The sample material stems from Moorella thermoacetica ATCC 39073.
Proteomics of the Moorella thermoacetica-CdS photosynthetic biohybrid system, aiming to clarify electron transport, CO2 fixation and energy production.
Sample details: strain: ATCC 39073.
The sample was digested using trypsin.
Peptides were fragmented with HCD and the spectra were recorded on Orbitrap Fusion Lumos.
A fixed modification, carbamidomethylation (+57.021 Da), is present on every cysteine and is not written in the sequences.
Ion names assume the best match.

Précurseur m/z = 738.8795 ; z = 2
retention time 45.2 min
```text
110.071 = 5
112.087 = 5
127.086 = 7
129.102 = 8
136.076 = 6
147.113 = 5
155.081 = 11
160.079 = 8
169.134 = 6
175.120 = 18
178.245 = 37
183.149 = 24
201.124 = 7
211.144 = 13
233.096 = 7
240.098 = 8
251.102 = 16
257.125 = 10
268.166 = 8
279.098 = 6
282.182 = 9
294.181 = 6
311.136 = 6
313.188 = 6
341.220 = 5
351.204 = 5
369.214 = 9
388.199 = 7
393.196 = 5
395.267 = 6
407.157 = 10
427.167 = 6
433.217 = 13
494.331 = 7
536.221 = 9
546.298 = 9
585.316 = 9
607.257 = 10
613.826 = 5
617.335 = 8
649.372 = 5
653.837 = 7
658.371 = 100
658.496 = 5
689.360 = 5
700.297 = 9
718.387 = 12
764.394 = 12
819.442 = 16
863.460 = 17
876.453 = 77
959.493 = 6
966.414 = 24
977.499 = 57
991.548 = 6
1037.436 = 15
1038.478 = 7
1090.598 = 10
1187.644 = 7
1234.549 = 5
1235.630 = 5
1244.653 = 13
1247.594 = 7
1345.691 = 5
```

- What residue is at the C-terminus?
  R (arginine).

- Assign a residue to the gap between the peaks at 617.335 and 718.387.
  Gap of 101.052 observed, consistent with residue mass 101.048 for threonine (T).

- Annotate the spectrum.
  y1 (175.12), y4 (433.22), y5 (546.30), y6 (617.34), y7 (718.39), y8 (819.44), y9 (876.45), y10 (977.50), y11 (1090.60), y12 (1187.64), y13 (1244.65), y14 (1345.69), b2 (233.10), y10-H2O (959.49), y12-H2O++ (585.32), y13-H2O++ (613.83), GPL internal (268.17), TGPL internal (369.21), imm. R-NH3 (112.09)

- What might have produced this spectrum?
  * MTGPLTGTTAISGNR [99%]